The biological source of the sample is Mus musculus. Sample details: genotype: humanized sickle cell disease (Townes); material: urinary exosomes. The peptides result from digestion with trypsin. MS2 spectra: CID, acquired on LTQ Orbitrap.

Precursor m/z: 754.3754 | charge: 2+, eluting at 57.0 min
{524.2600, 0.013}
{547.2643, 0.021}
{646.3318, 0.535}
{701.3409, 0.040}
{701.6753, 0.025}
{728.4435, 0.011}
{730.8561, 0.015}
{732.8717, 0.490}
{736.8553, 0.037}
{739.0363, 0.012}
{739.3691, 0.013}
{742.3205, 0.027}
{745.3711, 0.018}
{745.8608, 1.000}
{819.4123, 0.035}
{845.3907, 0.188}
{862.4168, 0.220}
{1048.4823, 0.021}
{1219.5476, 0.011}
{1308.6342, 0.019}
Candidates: {"[+43.0058]-RLFWTDVGMSPR": 0.35}
Neutral mass: 1506.736 Da
Peak labels:
547.2643: y5
646.3318: y6
1048.4823: y9
1308.6342: y11
862.4168: b6
845.3907: b6-NH3
1219.5476: b10-NH3
745.3711: precursor-H2O^2+
745.8608: precursor-NH3^2+